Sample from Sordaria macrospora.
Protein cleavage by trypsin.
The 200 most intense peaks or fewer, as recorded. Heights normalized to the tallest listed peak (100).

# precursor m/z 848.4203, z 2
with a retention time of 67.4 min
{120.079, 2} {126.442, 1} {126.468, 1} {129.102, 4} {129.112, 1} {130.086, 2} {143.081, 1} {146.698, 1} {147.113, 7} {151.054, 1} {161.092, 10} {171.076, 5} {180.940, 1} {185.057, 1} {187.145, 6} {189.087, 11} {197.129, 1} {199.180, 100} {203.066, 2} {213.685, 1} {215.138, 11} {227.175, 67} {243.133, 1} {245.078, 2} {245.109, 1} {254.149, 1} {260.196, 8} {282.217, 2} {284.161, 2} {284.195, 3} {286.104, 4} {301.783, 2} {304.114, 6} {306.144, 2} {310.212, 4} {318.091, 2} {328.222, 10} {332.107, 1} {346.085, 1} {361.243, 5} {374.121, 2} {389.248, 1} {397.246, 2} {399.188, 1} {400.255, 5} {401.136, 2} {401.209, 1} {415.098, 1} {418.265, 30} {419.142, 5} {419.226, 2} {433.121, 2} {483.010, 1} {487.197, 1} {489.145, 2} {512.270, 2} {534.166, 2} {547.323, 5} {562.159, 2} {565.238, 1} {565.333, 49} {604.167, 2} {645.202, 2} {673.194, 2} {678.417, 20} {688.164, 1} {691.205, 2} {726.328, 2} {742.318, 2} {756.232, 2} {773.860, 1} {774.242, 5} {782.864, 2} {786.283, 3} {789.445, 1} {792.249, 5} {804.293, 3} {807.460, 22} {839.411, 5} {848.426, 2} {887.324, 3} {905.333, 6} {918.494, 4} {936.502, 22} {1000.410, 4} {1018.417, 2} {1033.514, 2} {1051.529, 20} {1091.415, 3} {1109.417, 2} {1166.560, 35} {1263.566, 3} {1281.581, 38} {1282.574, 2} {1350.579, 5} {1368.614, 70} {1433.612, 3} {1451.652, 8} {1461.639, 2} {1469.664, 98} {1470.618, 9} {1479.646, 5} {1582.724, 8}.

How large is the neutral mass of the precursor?
(m/z − 1.00728) × 2 = 1694.826 Da.

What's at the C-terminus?
K = lysine.

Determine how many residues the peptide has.
It has 15 residues.

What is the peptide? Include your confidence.
ILTSDDDEEIFGTLK
Match confidence: 0.99

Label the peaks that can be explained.
120.079	F immonium
129.102	y1-H2O
130.086	y1-NH3
147.113	y1
161.092	internal TS-CO
171.076	internal TS-H2O
185.057	internal SD-H2O
187.145	internal LT-CO
189.087	internal TS
197.129	internal LT-H2O
199.180	a2
203.066	internal SD
215.138	internal LT
227.175	b2
243.133	internal EI
245.078	internal DE
260.196	y2
286.104	internal TSD-H2O
304.114	internal TSD
306.144	internal FGT
310.212	b3-H2O
318.091	internal SDD
328.222	b3
346.085	internal DDD
361.243	y3
374.121	internal DEE
397.246	b4-H2O
400.255	y4-H2O
418.265	y4
419.142	internal TSDD
419.226	internal IFGT
433.121	internal SDDD
489.145	internal DDEE
512.270	b5-H2O
547.323	y5-H2O
565.333	y5
678.417	y6
726.328	y13-H2O 2+
742.318	b7-H2O
782.864	y14-H2O 2+
789.445	y7-H2O
807.460	y7
839.411	parent-H2O 2+
918.494	y8-H2O
936.502	y8
1000.410	b9-H2O
1018.417	b9
1033.514	y9-H2O
1051.529	y9
1166.560	y10
1263.566	y11-H2O
1281.581	y11
1282.574	y11 M+1
1368.614	y12
1451.652	y13-H2O
1469.664	y13

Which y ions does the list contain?
y1, y2, y3, y4, y5, y6, y7, y8, y9, y10, y11, y12 and y13.

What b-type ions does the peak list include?
b2, b3 and b9.